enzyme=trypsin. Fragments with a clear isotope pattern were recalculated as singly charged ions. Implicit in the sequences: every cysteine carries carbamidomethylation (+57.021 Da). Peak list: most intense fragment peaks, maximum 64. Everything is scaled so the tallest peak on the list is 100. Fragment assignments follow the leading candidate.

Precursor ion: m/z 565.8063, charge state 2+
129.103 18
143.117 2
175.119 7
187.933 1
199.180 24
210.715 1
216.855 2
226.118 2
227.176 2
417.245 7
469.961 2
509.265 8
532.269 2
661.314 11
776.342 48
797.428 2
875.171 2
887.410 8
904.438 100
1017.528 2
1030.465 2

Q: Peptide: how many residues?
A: Length: 9 residues.

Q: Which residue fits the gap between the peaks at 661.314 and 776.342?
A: Observed 115.028, residue mass 115.027, matched to aspartate (D).

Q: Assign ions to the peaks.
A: 175.119 [y1], 199.180 [a2], 227.176 [b2], 417.245 [y3], 509.265 [y8²⁺], 532.269 [y4], 661.314 [y5], 776.342 [y6], 887.410 [y7-NH3], 904.438 [y7], 1017.528 [y8]

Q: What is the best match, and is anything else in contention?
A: LIKDEDIER
Match confidence: confident

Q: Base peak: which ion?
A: The peak at m/z 904.438 comes from y7, that is, the last 7 residues (KDEDIER), charge 1+.

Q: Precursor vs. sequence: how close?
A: The calculated value is m/z 565.8062, and the resulting error is +0.1 ppm.

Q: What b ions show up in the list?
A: b2.

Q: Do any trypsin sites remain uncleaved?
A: 1, after K3.